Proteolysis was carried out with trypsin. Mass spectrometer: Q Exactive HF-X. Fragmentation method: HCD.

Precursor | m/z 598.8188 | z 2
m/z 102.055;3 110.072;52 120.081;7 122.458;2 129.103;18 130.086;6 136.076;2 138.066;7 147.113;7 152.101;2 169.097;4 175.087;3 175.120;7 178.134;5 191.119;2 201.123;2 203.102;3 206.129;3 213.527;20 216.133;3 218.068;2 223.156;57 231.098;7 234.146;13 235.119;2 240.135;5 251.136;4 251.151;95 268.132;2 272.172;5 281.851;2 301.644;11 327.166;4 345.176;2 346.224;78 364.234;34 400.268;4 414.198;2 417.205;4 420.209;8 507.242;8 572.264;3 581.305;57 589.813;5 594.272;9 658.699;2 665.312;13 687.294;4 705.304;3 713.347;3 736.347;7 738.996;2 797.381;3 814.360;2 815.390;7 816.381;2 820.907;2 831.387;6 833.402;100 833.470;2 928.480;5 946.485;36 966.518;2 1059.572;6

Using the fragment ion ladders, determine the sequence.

The 2+ precursor ion, m/z 598.8188, has neutral mass 1195.623 Da.

The y series goes from the C-terminus, and its starting value is water plus a proton (19.018):
y1 147.113: +128.095 = K
y2 234.146: +87.033 = S
y ion 420.209: +186.063 = a gap that could be W, or A + D, or E + G
y ion 507.242: +87.033 = S
y ion 594.272: +87.030 = S
y ion 665.312: +71.040 = A
y ion 736.347: +71.035 = A
y ion 833.402: +97.055 = P
y ion 946.485: +113.083 = L/I
y ion 1059.572: +113.087 = L/I
Intact peptide (MH+) less the final y ion: 137.06 = H

b series, N-terminal residue first, counted from a proton (1.007):
b2 251.151: +250.144 = a gap that could be H + L/I
b3 364.234: +113.083 = L/I

These singly charged ions give only part of the sequence: HLLPAASS<gap 186.063>SK. Leu and Ile weigh the same, so both are written L.

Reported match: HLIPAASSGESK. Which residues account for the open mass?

186.063 Da is GE, whose residues add up to 186.064.
The whole peptide comes to 1195.620 Da, against 1195.623 measured.

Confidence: almost certain, 99%
Labelled peaks:
147.113,y1
234.146,y2
420.209,y4
507.242,y5
594.272,y6
665.312,y7
736.347,y8
833.402,y9
417.205,y9 2+
946.485,y10
1059.572,y11
251.151,b2
364.234,b3
129.103,y1-H2O
130.086,y1-NH3
216.133,y2-H2O
345.176,y3-H2O
815.390,y9-H2O
816.381,y9-NH3
928.480,y10-H2O
346.224,b3-H2O
223.156,a2
589.813,prec-H2O 2+
169.097,PA internal
240.135,PAA internal
327.166,PAAS internal
414.198,PAASS internal
102.055,immonium E
110.072,immonium H